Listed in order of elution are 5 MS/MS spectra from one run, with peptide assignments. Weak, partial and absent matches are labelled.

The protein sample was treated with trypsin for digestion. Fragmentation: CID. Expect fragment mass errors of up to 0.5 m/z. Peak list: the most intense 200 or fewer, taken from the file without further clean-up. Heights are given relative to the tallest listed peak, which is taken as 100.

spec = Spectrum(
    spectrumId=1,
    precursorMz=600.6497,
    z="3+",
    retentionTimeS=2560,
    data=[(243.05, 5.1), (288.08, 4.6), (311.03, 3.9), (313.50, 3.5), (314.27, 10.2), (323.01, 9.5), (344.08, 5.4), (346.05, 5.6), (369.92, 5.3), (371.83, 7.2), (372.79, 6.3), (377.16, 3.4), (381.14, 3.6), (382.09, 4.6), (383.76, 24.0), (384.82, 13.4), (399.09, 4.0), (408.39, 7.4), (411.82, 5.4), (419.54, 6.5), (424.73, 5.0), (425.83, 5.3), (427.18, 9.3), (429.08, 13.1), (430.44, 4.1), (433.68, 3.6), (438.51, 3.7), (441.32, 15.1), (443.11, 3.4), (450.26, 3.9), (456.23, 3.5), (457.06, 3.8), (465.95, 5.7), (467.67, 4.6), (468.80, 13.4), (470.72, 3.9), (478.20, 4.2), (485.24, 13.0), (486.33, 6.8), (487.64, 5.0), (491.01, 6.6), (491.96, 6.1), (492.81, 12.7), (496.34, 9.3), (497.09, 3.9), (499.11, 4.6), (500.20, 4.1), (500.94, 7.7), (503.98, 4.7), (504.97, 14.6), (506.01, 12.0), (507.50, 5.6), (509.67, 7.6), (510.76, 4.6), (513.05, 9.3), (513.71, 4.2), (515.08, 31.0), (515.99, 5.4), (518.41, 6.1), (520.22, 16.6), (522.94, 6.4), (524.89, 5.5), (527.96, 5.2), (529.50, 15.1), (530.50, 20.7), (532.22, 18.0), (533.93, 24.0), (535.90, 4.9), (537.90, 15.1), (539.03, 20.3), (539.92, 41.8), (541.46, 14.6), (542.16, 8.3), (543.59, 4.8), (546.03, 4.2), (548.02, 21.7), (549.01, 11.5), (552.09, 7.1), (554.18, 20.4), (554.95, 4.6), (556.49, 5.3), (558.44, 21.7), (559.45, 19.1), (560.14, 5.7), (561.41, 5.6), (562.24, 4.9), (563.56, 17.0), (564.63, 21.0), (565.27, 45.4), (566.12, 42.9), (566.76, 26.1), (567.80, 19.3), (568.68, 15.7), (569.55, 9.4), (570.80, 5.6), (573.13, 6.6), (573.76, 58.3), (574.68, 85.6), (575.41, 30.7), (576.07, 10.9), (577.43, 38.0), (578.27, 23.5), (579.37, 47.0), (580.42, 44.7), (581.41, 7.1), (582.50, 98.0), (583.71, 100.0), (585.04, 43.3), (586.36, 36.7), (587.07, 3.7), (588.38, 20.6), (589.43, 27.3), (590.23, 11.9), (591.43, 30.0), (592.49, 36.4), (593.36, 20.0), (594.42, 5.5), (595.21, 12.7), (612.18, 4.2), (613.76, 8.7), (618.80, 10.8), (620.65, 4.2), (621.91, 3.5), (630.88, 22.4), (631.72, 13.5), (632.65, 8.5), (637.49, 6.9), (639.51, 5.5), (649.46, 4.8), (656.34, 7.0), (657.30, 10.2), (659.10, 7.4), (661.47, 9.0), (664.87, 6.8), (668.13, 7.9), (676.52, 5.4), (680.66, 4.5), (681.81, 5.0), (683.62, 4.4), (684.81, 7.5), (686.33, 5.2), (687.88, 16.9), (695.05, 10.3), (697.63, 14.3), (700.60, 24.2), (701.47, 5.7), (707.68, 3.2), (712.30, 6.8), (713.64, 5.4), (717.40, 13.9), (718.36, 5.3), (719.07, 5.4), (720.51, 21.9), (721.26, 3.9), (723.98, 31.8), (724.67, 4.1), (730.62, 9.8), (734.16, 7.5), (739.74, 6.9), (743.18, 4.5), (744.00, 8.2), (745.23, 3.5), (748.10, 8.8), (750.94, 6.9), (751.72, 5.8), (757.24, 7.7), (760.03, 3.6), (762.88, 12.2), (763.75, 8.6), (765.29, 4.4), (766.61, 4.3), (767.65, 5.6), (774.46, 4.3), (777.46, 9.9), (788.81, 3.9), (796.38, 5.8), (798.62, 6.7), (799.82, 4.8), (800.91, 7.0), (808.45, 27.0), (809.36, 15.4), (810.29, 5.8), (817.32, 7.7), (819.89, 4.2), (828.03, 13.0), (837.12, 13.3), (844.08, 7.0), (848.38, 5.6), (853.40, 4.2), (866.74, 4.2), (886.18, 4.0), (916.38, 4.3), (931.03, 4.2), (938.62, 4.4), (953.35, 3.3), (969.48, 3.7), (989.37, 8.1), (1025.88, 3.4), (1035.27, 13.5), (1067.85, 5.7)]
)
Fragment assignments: y6 = 558.44, y8(2+) +AH = 383.76, y9(2+) +D = 441.32, y11(2+) +EH = 574.68, y12(2+) +L = 630.88, y14(2+) +LL = 744.00, y15(2+) +E = 808.45, b3 +LAE = 314.27, b4 +L = 427.18
ID: LAELLLEHDAHPN(deam)AAGK
P(correct): 65%

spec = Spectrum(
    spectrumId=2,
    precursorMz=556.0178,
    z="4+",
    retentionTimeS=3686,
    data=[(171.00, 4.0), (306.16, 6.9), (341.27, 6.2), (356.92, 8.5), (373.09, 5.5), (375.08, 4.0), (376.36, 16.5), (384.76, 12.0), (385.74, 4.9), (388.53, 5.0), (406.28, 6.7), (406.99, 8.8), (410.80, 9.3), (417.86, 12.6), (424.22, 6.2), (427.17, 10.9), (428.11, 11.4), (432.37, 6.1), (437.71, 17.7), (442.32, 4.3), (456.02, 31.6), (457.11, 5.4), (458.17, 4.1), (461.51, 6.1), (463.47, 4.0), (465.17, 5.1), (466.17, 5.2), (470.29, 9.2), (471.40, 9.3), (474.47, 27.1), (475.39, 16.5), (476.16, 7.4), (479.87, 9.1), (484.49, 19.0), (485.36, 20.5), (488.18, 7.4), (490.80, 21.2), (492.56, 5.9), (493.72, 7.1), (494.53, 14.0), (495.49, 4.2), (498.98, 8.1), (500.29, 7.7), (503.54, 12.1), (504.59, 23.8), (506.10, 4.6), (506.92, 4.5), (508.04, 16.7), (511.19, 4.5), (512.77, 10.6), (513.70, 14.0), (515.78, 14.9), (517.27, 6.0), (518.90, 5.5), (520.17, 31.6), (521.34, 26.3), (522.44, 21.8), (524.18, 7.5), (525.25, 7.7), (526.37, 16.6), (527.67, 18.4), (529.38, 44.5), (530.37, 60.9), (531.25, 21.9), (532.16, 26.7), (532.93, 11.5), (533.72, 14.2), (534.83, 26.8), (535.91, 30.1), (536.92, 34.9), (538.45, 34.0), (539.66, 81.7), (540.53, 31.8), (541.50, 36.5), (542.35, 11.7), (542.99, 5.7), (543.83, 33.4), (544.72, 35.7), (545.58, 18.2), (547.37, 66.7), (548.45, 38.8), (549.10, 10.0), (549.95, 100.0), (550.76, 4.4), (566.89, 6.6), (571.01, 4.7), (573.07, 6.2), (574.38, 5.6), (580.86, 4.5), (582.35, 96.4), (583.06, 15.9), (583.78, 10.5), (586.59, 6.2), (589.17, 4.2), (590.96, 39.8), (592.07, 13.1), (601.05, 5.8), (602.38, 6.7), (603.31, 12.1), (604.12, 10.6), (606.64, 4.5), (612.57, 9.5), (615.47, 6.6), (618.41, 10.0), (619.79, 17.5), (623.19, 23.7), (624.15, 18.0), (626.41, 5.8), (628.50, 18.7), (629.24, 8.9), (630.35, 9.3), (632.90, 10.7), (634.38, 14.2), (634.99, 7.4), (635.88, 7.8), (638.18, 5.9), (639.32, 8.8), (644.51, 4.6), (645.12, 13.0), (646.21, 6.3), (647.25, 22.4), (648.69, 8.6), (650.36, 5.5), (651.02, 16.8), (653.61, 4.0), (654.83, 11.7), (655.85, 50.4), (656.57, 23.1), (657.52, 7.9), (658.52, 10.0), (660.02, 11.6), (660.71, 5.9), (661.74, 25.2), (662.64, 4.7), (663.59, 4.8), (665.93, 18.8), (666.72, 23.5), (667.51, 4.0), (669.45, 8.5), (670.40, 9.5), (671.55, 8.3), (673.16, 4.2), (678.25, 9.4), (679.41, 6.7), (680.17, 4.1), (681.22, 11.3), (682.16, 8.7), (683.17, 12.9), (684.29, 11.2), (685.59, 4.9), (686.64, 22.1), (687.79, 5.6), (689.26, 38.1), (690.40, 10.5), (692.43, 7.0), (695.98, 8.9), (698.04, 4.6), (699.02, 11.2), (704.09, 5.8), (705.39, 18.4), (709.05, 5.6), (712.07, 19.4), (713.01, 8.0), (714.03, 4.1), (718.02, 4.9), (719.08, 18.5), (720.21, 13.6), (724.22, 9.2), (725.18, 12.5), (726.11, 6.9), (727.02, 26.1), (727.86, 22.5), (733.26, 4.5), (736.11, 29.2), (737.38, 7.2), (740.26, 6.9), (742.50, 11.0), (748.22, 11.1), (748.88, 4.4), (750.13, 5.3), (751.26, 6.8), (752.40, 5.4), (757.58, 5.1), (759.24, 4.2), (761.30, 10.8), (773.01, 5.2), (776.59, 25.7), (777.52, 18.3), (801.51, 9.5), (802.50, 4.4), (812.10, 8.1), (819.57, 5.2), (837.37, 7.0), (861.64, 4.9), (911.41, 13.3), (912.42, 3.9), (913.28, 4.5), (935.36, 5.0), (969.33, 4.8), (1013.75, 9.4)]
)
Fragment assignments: y9(2+) = 474.47, y11(2+) +SE = 582.35, y12(2+) +F = 655.85, y13(2+) +C(cam) = 736.11, y18(3+) = 689.26, b5 = 623.19, b6(2+) +Q = 376.36, b7 +C(cam) = 911.41, b7+i = 912.42
ID: (cam)-VSHLEQC(cam)FSELSNMAAGRK
P(correct): 45%
Runners-up: VSH(cam)LEQC(cam)FSELSNMAAGRK (confidence 30%); VSHLE(cam)QC(cam)FSELSNMAAGRK (confidence 5%)
The peaks do not settle the modification site.

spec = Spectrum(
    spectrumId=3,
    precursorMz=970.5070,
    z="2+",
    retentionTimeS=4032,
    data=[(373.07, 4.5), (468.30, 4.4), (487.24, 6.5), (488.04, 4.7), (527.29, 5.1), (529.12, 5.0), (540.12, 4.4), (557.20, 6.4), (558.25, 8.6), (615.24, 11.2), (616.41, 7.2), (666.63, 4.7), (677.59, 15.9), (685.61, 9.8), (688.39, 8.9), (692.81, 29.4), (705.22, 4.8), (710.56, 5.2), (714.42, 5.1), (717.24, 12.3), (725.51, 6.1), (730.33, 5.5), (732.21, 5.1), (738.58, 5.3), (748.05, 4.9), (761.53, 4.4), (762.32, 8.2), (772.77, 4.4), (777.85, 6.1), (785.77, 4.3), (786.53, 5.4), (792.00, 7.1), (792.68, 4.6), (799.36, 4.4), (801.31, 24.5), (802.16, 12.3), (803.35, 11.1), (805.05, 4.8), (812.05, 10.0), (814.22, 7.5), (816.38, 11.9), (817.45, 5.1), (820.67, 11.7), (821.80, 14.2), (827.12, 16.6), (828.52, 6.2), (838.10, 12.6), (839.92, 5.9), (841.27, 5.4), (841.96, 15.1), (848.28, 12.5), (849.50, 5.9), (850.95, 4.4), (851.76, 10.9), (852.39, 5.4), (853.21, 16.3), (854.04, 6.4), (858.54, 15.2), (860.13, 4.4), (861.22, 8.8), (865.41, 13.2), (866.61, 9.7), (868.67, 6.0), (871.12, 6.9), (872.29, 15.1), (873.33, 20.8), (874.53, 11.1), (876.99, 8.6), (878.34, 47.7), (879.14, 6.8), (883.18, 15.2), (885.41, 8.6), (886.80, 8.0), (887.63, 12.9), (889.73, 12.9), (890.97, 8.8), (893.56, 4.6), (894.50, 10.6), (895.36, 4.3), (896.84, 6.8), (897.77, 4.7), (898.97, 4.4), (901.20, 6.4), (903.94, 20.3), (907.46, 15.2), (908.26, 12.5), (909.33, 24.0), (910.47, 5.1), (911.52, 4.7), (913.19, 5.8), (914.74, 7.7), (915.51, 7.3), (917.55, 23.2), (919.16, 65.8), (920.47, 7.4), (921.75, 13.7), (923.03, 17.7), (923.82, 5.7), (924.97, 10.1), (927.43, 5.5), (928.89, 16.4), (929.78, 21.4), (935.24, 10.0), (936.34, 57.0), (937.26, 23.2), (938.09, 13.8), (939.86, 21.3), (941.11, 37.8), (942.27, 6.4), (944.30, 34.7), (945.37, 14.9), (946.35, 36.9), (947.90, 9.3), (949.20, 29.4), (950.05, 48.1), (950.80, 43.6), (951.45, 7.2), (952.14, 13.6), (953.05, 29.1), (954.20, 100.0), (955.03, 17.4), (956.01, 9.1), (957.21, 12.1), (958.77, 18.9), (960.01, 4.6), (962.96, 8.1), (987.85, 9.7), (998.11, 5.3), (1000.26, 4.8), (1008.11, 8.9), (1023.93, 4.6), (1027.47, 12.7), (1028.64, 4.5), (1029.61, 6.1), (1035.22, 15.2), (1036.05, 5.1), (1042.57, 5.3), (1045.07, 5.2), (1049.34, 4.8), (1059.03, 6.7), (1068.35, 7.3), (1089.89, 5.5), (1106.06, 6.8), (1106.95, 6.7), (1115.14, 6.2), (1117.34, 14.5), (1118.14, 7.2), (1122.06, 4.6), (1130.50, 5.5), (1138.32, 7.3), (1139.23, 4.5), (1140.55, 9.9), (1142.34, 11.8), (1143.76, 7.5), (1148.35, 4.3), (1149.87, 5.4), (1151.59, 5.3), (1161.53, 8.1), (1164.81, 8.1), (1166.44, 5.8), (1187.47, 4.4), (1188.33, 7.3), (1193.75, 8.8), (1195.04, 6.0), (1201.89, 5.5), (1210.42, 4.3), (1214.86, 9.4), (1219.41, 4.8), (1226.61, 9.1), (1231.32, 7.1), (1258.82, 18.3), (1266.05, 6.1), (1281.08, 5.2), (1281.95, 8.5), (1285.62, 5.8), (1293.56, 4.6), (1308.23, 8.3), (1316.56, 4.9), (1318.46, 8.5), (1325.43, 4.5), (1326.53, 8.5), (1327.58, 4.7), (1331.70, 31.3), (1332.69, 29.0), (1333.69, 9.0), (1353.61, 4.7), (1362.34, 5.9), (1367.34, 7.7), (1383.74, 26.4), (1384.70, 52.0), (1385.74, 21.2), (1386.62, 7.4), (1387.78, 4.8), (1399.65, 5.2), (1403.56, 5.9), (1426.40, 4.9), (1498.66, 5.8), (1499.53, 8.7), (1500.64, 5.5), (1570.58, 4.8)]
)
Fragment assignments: no ion series assigned
ID: unidentified

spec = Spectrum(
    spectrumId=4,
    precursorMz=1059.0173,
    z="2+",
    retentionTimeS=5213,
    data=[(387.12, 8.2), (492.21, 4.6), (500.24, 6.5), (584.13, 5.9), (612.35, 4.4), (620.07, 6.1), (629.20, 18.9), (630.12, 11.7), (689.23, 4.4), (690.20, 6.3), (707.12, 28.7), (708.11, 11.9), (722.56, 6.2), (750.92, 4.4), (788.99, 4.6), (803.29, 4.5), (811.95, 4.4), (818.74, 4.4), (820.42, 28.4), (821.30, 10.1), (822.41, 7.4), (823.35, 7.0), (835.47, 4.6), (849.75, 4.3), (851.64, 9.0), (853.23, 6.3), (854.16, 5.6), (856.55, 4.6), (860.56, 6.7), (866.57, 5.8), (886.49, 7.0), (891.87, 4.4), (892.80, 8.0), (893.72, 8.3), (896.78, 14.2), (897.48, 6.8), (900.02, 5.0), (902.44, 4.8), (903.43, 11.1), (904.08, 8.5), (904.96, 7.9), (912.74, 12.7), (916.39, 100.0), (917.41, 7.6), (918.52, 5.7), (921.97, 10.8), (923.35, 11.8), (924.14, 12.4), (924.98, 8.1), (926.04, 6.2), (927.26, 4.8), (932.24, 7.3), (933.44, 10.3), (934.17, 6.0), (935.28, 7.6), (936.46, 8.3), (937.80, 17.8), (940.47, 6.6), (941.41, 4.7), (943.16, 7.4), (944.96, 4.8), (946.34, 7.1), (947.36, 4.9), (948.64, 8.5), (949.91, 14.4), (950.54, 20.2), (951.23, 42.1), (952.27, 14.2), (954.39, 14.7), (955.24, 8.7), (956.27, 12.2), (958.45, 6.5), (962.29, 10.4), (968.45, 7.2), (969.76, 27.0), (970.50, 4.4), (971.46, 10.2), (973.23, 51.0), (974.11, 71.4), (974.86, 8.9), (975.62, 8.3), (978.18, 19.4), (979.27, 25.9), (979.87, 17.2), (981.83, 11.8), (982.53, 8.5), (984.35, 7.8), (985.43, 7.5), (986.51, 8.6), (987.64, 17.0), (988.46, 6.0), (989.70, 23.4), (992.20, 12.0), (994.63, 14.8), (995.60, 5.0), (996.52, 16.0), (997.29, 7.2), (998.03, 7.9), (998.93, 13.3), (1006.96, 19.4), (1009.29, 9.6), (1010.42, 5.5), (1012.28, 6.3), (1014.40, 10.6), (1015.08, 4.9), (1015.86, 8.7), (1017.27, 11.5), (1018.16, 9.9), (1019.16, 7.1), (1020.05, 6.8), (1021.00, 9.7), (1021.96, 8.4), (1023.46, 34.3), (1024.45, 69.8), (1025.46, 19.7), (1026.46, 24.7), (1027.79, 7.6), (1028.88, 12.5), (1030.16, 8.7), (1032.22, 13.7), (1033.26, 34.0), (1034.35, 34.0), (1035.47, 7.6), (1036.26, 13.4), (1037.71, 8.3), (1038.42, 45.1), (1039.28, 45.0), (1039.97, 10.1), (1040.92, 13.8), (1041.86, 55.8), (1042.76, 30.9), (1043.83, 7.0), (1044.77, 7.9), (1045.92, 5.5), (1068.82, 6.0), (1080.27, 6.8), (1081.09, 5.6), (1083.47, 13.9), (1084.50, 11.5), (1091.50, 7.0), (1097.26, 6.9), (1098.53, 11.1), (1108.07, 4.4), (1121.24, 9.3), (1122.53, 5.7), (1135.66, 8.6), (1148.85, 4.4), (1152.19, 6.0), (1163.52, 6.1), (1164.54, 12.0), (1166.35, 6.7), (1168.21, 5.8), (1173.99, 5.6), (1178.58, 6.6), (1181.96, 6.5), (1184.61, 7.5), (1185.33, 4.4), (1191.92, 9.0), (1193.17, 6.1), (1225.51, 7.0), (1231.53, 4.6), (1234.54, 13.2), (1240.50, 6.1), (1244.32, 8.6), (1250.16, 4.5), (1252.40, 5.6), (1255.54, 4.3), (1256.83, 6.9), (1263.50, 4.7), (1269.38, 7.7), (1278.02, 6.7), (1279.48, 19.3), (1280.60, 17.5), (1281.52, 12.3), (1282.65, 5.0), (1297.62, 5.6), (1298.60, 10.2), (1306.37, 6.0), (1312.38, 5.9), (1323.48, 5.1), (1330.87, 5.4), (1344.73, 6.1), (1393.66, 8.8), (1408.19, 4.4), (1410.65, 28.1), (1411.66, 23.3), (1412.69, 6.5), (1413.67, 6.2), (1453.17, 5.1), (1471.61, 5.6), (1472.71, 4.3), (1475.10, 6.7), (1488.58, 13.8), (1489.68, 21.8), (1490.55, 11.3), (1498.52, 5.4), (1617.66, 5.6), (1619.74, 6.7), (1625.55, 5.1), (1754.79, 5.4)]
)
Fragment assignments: y5 = 492.21, y6 +Q = 620.07, y7 +S = 707.12, y8 +L = 820.42, y9 +L = 933.44, y10 +T = 1034.35, y11 +E = 1163.52, y14 +PDI = 1488.58, y15 +E = 1617.66, b3 +(cam)-TID = 387.12, b4 +I = 500.24, b5 +E = 629.20, b8 +PDI = 954.39, b9 +E = 1083.47, b10 +T = 1184.61, b11 +L = 1297.62, b12 +L = 1410.65, y7-H2O = 689.23, y7-NH3 = 690.20, y8-NH3 = 803.29, y14-NH3 = 1471.61, b8-H2O = 936.46, b11-H2O = 1279.48, y7+i = 708.11, y8+i = 821.30, b8+i = 955.24, y10+i = 1035.47, b9+i = 1084.50, b11-H2O+i = 1280.60, b12+i = 1411.66, y14-NH3+i = 1472.71
ID: (cam)-TIDIEPDIETLLSQQSGNS
P(correct): 40%

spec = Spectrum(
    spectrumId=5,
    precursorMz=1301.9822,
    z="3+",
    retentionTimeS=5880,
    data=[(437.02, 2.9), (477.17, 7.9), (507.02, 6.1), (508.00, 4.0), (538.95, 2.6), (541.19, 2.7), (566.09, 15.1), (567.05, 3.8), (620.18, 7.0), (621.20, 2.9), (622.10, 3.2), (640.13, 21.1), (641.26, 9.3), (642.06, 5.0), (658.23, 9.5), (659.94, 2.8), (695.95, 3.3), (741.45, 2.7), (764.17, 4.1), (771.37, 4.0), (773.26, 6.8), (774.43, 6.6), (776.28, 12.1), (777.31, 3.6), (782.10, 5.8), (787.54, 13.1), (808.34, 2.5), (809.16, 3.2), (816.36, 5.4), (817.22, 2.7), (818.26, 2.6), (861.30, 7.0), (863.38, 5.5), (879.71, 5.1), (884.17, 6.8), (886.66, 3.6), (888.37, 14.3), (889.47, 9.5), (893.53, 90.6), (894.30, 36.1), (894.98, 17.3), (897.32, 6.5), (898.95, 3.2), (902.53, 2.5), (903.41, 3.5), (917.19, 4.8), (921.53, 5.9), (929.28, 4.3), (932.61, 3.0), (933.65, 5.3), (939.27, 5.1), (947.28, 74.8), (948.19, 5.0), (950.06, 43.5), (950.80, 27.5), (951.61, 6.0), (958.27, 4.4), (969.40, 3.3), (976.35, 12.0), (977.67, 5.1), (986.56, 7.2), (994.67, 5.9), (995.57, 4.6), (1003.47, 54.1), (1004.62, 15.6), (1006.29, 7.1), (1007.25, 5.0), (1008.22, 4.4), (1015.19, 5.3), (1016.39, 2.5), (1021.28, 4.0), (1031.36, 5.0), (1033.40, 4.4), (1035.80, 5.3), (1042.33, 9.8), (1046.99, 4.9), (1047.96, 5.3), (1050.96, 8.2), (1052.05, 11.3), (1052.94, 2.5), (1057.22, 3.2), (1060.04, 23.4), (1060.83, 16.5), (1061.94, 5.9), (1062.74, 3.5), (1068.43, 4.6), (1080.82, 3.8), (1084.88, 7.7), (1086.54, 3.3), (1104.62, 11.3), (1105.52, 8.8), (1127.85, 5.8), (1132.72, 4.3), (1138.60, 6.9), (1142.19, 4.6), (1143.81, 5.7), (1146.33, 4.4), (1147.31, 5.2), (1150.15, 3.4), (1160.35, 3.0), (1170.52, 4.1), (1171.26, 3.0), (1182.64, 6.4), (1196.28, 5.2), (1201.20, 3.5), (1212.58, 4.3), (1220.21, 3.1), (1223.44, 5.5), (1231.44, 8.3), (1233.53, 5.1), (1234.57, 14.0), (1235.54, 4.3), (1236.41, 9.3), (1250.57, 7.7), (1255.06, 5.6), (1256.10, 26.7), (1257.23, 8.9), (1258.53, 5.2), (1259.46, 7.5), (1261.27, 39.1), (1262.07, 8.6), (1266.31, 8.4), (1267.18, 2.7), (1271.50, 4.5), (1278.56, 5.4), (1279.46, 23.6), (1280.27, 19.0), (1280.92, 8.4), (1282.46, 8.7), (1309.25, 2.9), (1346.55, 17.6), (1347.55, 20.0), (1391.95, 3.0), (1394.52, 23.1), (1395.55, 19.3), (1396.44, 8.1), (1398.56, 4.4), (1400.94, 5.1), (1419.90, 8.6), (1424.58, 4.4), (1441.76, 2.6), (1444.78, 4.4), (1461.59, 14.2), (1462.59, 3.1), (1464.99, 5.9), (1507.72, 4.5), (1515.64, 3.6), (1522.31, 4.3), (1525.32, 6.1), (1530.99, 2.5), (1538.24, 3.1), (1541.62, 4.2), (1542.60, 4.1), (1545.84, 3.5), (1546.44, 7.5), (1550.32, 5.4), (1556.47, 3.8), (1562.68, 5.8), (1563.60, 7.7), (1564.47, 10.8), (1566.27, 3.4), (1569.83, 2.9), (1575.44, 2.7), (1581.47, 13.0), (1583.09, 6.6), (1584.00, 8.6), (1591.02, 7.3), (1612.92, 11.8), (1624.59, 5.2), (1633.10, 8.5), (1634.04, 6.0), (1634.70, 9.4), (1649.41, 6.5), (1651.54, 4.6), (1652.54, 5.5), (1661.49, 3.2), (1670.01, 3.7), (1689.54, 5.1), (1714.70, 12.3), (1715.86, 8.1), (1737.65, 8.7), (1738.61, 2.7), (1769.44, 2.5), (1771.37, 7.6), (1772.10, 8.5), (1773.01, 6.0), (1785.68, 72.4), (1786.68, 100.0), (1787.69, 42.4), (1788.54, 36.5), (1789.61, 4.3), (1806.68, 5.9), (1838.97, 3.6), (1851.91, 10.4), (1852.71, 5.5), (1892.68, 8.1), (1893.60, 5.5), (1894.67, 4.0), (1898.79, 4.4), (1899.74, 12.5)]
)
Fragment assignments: y4 = 477.17, y5 +Y = 640.13, y11 = 1279.46, y12 +D = 1394.52, y13 +F = 1541.62, y15 +PF = 1785.68, y15(2+) = 893.53, y16 +L = 1898.79, y16(2+) = 950.06, y28(2+) = 1564.47, b3 +(cam)-HLE = 437.02, b4 +E = 566.09, b6 +PL = 776.28, b8 +SL = 976.35, b10 +QE = 1233.53, b11 +L = 1346.55, b12 +D = 1461.59, b13 +T = 1562.68, b17 = 1892.68, b17(2+) = 947.28, b18(2+) +L = 1003.47, b19(2+) +L = 1060.04, b22(2+) +PFF = 1256.10, b29(2+) = 1633.10, b30(2+) +Y = 1714.70, b19-H2O(2+) = 1050.96, b4+i = 567.05, y5+i = 641.26, b6+i = 777.31, y11+i = 1280.27, y12+i = 1395.55, b12+i = 1462.59, y13+i = 1542.60, b17+i = 1893.60
ID: (cam)-HLEEPLSLQELDTSSGVLLPFFDPDTNIVYLC(cam)GK
P(correct): 50%
Runners-up: H(cam)LEEPLSLQELDTSSGVLLPFFDPDTNIVYLC(cam)GK (confidence 15%)
The peaks do not settle the modification site.